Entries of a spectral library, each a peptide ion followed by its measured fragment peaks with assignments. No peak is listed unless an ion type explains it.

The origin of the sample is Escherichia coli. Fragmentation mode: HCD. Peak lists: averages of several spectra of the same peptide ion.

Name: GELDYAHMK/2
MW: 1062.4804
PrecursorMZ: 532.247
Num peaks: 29
129.102 303 y1-H2O
130.087 217 y1-NH3
136.076 371 imm. Y
147.113 267 y1
159.077 999 a2
181.109 70 internal AH-CO
187.071 929 b2
201.124 187 internal LD-CO
209.104 220 internal AH
229.118 180 internal LD
241.111 64 internal HM-CO
251.103 84 internal DY-CO
269.106 336 internal HM
278.153 332 y2
279.098 61 internal DY
300.156 98 b3
325.159 53 y5²⁺
340.145 154 internal AHM
372.167 401 internal YAH
397.202 70 y3-H2O
415.212 548 y3
459.199 188 b8²⁺
486.249 333 y4
487.192 410 internal DYAH
494.731 56 y8-H2O²⁺
503.206 94 internal YAHM
649.313 618 y5
764.341 811 y6
877.424 350 y7
Assignment confidence: 0.99

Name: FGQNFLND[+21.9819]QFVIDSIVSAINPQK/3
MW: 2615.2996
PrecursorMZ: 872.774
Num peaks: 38
101.071 237 imm. Q
120.081 999 imm. F
129.102 140 y1-H2O
130.087 103 y1-NH3
147.113 181 y1
157.134 76 internal AI-CO
159.077 47 internal SA
169.098 73 internal VS-H2O
173.129 83 internal SI-CO
177.103 59 a2
183.113 106 internal SI-H2O
185.129 105 internal AI
186.088 75 internal GQ
187.108 71 internal VS
198.124 78 internal PQ-CO
201.124 238 internal SI
203.067 48 internal DS
205.098 92 b2
226.119 381 internal PQ
229.118 125 internal ID
257.162 69 y2-H2O
258.145 172 y2-NH3
275.172 101 y2
333.157 88 b3
354.215 61 y3-H2O
372.224 868 y3
447.200 60 b4
469.241 151 y4-NH3
486.268 287 y4
599.354 88 y5
670.391 102 y6
757.423 236 y7
856.490 209 y8
958.405 209 b8
1086.462 202 b9
1171.639 77 y11
1205.538 178 a10
1233.539 153 b10
Assignment confidence: 0.99

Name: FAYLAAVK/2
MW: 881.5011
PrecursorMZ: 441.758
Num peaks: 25
120.081 999 imm. F
129.103 148 y1-H2O
130.087 85 y1-NH3
136.076 170 imm. Y
143.082 21 internal AA
143.118 35 internal AV-CO
147.113 132 y1
157.134 22 internal LA-CO
171.113 25 internal AV
185.128 45 internal LA
191.118 221 a2
219.113 90 b2
229.155 593 y2-NH3
235.108 24 internal AY
242.150 48 internal AAV
246.181 61 y2
249.160 60 internal YL-CO
256.166 57 internal LAA
257.165 18 internal LAA iso1
277.155 58 internal YL
317.218 60 y3
388.256 102 y4
501.340 62 y5
664.404 111 y6
735.440 65 y7
Assignment confidence: 0.99